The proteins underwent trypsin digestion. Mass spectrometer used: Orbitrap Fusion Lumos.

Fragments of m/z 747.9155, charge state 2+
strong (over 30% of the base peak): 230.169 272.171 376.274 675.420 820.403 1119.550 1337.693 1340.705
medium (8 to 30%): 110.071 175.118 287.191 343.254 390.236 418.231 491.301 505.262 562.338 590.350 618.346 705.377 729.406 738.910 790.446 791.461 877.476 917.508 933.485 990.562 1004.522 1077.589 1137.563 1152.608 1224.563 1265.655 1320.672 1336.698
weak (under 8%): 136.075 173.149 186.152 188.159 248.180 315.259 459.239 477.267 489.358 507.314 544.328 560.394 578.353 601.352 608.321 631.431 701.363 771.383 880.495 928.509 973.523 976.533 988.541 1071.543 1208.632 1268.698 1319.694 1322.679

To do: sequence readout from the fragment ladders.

The precursor, m/z 747.9155 with charge state 2+, has neutral mass 1493.816 Da.

y ions: C-terminus first, starting mass water plus a proton (19.018):
y1 376.274: +357.256 = K(+229.16)
y2 491.301: +115.027 = D
y3 562.338: +71.037 = A
y4 675.420: +113.082 = L/I
y5 790.446: +115.026 = D
y6 877.476: +87.030 = S
y7 990.562: +113.086 = L/I
y8 1077.589: +87.027 = S
y9 1208.632: +131.043 = M
Difference between MH+ and the last y ion: 286.19 = G with the terminal +229.16

Series: b; read from: N-terminus; start: a proton (1.007):
b1 287.191: +286.184 = G with the terminal +229.16
b2 418.231: +131.040 = M
b3 505.262: +87.031 = S
b4 618.346: +113.084 = L/I
b5 705.377: +87.031 = S
b6 820.403: +115.026 = D
b7 933.485: +113.082 = L/I
b8 1004.522: +71.037 = A
b9 1119.550: +115.028 = D
Delta (MH+ - H2O - last b): 357.26 = K(+229.16)

Match: [TMT6plex]-GMSISDLADK[TMT6plex], calculated mass 1493.817 Da. The mass differences alone cannot distinguish L from I.

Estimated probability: 99%
Assignments: 376.274 is y1, 491.301 is y2, 562.338 is y3, 675.420 is y4, 790.446 is y5, 877.476 is y6, 990.562 is y7, 1077.589 is y8, 1208.632 is y9, 287.191 is b1, 418.231 is b2, 505.262 is b3, 618.346 is b4, 705.377 is b5, 820.403 is b6, 933.485 is b7, 1004.522 is b8, 1119.550 is b9, 544.328 is y3-H2O, 390.236 is a2, 477.267 is a3, 590.350 is a4, 976.533 is a8, 738.910 is precursor-H2O 2+, 230.169 is cleaved tag